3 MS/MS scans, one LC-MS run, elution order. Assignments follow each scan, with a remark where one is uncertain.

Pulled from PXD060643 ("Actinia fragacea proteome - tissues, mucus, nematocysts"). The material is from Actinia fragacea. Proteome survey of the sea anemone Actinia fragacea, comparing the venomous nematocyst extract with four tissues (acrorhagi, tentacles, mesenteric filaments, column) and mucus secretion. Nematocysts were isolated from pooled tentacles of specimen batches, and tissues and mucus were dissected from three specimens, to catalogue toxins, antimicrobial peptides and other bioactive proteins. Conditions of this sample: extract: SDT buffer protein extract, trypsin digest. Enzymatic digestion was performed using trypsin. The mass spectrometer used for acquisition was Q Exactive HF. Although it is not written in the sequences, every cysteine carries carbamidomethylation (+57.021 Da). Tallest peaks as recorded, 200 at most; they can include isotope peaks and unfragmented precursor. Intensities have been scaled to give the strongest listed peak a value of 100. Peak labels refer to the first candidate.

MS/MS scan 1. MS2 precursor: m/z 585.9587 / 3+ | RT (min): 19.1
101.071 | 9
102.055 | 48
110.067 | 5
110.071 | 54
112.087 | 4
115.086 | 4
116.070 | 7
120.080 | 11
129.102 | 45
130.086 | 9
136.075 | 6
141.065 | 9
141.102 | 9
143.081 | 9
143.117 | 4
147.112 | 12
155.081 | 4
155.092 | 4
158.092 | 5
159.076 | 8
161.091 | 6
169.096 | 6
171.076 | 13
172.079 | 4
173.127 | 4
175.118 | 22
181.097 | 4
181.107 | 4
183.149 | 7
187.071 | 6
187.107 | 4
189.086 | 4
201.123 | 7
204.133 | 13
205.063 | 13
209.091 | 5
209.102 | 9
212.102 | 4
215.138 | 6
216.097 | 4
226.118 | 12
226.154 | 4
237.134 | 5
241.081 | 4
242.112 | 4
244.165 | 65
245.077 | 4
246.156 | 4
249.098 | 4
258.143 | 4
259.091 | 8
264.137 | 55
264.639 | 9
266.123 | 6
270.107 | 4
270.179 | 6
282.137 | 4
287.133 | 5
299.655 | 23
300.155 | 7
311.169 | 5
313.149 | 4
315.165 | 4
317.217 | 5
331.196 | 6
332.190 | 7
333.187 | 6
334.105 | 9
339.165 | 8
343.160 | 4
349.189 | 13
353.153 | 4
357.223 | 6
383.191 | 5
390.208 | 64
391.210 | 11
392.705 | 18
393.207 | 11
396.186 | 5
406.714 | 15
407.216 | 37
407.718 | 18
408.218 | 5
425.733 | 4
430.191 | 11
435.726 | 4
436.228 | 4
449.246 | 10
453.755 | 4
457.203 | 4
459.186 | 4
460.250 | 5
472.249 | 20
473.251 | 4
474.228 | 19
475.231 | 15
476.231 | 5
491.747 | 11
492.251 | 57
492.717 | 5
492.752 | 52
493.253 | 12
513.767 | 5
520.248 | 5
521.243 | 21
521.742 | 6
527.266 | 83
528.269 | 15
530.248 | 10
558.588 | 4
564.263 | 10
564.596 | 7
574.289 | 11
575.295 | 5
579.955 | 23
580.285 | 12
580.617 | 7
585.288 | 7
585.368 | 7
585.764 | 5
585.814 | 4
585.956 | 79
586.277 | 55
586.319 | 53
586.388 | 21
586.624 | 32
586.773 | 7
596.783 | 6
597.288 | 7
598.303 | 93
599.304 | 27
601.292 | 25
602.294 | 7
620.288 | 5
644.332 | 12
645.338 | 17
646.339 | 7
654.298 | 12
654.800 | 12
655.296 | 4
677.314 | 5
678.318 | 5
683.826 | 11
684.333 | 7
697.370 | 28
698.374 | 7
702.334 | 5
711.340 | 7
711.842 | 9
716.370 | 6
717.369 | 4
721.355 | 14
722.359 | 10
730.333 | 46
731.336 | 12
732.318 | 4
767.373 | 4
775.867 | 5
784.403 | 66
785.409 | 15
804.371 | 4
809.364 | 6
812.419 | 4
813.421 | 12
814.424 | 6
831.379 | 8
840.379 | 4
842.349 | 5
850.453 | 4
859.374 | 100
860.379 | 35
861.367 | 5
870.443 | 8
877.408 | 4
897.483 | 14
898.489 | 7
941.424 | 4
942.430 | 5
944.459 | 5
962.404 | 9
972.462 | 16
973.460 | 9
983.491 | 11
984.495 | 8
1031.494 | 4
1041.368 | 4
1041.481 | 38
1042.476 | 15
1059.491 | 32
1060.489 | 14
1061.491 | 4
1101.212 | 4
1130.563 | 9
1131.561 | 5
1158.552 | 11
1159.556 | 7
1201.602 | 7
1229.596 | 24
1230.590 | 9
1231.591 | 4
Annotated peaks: none
Leading candidate: not identified
Observed mass: 1754.854 Da

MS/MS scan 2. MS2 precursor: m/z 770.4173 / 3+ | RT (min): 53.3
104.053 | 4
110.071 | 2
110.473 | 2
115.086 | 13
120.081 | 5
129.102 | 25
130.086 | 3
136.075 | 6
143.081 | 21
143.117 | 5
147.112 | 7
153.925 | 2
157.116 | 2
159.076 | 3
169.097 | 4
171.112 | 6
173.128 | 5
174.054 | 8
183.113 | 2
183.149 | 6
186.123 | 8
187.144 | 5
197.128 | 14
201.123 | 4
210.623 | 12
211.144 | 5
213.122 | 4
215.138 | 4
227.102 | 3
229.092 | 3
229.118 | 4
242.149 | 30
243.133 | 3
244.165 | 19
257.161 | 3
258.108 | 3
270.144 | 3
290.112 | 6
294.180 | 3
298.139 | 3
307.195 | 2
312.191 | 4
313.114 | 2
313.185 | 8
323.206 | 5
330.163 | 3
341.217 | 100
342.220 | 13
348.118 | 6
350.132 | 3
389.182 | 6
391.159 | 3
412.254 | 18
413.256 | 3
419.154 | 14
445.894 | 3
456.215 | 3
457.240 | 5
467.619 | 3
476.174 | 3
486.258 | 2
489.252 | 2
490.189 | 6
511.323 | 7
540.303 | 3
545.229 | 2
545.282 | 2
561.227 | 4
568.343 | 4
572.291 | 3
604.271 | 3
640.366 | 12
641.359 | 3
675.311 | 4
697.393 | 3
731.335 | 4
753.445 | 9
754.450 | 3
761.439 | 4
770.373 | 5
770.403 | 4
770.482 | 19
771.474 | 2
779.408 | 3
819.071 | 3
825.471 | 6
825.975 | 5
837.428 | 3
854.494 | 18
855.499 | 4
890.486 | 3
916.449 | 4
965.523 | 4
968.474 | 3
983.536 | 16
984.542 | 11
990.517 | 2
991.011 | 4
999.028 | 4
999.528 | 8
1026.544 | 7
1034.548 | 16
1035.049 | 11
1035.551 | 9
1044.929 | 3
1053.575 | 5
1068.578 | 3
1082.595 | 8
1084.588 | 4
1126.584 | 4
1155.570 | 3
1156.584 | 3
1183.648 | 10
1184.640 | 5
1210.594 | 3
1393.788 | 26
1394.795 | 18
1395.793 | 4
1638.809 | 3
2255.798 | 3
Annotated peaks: 147.11 y1; 244.17 y2; 341.22 y3; 171.11 y3++; 412.25 y4; 511.32 y5; 640.37 y6; 753.45 y7; 854.49 y8; 983.54 y9; 1082.60 y10; 1183.65 y11; 1393.79 y13; 697.39 y13++; 761.44 y14++; 825.47 y16++; 999.03 y18++; 1034.55 y19++; 143.08 b2; 242.15 b3; 313.19 b4; 731.34 b7; 916.45 b9; 1126.58 b11; 129.10 y1-H2O; 130.09 y1-NH3; 323.21 y3-H2O; 965.52 y9-H2O; 990.52 y18-NH3++; 1210.59 b12-NH3; 115.09 a2; 169.10 internal AP; 173.13 internal TV-CO; 183.11 internal TV-H2O; 183.15 internal PL-CO; 186.12 internal GK; 187.14 internal LT-CO; 197.13 internal LT-H2O; 201.12 internal TV; 211.14 internal PL; 215.14 internal LT; 229.12 internal VE; 243.13 internal IE; 257.16 internal AGK; 258.11 internal EAG; 290.11 internal AW(+31.99); 294.18 internal PLT-H2O; 312.19 internal PLT; 330.16 internal TVE; 348.12 internal W(+31.99)E; 389.18 internal VAW(+31.99); 419.15 internal AW(+31.99)E; 476.17 internal W(+31.99)EAG; 490.19 internal AW(+31.99)EA; 540.30 internal PLTVE; 342.22 y3 isotope; 413.26 y4 isotope; 754.45 y7 isotope; 825.98 y16++ isotope; 855.50 y8 isotope; 984.54 y9 isotope; 991.01 y18-NH3++ isotope; 999.53 y18++ isotope; 1035.05 y19++ isotope; 1035.55 y19++ 2nd isotope; 1394.80 y13 isotope; 1395.79 y13 2nd isotope
Leading candidate: AAVAW(+31.99)EAGKPLTVETIEVAPPK 0.90
Mods: dioxidation on W5 | Observed mass: 2308.230 Da

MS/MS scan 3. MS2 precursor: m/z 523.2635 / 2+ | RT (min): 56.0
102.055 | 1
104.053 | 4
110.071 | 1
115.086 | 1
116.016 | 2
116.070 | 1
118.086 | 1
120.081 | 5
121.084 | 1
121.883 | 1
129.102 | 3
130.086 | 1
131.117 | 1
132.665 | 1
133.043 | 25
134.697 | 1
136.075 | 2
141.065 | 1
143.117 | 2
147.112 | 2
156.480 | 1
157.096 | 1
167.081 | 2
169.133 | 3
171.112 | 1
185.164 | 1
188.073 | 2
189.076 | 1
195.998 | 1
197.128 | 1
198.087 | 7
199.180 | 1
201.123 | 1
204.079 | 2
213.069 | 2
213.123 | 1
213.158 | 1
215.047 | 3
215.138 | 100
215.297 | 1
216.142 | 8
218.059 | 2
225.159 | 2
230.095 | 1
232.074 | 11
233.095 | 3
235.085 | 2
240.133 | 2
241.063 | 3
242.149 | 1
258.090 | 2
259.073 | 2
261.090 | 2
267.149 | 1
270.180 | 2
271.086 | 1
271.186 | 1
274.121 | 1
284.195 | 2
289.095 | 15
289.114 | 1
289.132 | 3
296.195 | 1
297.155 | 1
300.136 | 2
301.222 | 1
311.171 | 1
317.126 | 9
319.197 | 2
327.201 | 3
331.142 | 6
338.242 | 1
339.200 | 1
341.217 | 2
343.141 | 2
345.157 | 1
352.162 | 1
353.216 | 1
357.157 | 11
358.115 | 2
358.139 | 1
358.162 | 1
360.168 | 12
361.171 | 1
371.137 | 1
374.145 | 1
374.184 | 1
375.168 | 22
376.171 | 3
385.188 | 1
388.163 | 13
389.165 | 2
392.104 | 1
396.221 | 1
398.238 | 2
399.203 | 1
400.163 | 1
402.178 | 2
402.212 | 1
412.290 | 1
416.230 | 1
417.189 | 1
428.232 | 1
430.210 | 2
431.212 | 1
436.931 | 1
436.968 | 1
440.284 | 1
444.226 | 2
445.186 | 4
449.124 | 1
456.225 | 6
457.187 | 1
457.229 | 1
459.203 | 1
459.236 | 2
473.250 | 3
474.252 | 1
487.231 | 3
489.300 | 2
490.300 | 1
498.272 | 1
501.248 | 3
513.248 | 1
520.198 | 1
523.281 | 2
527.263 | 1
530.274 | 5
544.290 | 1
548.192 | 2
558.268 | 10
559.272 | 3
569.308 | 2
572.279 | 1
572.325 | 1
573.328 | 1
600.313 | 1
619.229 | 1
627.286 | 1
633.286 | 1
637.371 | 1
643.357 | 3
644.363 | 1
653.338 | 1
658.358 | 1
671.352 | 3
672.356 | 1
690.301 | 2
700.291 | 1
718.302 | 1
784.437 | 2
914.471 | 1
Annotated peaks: 118.09 y1; 215.14 y2; 375.17 y3; 658.36 y6; 232.07 b2; 289.10 b3; 388.16 b4; 501.25 b5; 558.27 b6; 671.35 b7; 197.13 y2-H2O; 357.16 y3-H2O; 271.09 b3-H2O; 653.34 b7-H2O; 204.08 a2; 360.17 a4; 473.25 a5; 530.27 a6; 643.36 a7; 129.10 internal GV-CO; 143.12 internal IG-CO; 157.10 internal GV; 171.11 internal IG; 185.16 internal VI-CO; 213.16 internal VI; 218.06 internal CG; 230.10 internal CP-CO; 258.09 internal CP; 270.18 internal GVI; 274.12 internal IC; 284.20 internal IGI; 317.13 internal CGV; 327.20 internal GVIG; 331.14 internal GIC; 430.21 internal CGVI; 444.23 internal IGIC; 133.04 imm. C(cam); 216.14 y2 isotope; 271.19 internal GVI isotope; 358.16 y3-H2O isotope; 361.17 a4 isotope; 376.17 y3 isotope; 389.17 b4 isotope; 431.21 internal CGVI isotope; 474.25 a5 isotope; 559.27 b6 isotope; 644.36 a7 isotope; 672.36 b7 isotope
Leading candidate: ACGVIGICPV 0.99
Mods: only the fixed ones | Observed mass: 1044.512 Da